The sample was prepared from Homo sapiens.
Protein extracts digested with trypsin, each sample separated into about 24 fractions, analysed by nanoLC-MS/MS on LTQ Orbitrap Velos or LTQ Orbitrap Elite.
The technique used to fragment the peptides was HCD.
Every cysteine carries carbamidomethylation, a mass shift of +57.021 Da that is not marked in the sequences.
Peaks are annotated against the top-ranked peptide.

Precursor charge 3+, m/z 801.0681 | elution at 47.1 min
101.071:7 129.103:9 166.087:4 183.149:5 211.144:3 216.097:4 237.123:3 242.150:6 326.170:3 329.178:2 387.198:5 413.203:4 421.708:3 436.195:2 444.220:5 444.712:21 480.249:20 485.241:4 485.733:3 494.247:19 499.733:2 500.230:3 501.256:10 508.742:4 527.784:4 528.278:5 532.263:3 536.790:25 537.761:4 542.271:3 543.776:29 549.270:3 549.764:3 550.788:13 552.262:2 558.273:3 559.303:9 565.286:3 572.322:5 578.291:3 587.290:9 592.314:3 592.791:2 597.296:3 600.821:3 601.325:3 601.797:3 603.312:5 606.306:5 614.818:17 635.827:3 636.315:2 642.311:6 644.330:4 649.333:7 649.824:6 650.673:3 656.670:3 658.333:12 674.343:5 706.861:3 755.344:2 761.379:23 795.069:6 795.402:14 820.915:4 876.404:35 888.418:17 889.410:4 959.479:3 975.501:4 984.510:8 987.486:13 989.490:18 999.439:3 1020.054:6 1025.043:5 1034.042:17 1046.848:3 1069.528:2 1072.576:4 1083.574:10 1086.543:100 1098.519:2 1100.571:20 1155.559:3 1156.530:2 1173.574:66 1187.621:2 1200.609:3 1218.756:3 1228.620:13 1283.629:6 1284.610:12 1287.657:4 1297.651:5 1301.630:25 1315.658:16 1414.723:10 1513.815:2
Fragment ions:
603.312 → y5
674.343 → y6
761.379 → y7
876.404 → y8
989.490 → y9
1086.543 → y10
543.776 → y10(2+)
1173.574 → y11
587.290 → y11(2+)
1301.630 → y12
1414.723 → y13
444.220 → b4
387.198 → b7(2+)
888.418 → b8
444.712 → b8(2+)
987.486 → b9
494.247 → b9(2+)
1100.571 → b10
550.788 → b10(2+)
1228.620 → b11
614.818 → b11(2+)
1315.658 → b12
658.333 → b12(2+)
706.861 → b13(2+)
820.915 → b15(2+)
1155.559 → y11-H2O
578.291 → y11-H2O(2+)
1283.629 → y12-H2O
1284.610 → y12-NH3
642.311 → y12-H2O(2+)
436.195 → b8-NH3(2+)
485.241 → b9-H2O(2+)
485.733 → b9-NH3(2+)
542.271 → b10-NH3(2+)
606.306 → b11-NH3(2+)
1297.651 → b12-H2O
649.333 → b12-H2O(2+)
649.824 → b12-NH3(2+)
1072.576 → a10
1287.657 → a12
795.069 → precursor-H2O(3+)
183.149 → internal PL-CO
211.144 → internal PL
216.097 → internal QS
242.150 → internal LQ
326.170 → internal PLD
413.203 → internal SPLD
101.071 → imm Q
795.402 → precursor-H2O(3+)+i
Hits:
1. SREAKNSDVLQSPLDSAARDEL (prob. 0.99)
Modifications: none
Precursor mass error: -2.3 ppm
Cleavages seen: 12 of 21
Protein match: Procollagen galactosyltransferase 1 (COLGALT1, Q8NBJ5)
Location: 601-622
Species: Homo sapiens
Measured neutral mass: 2400.182 Da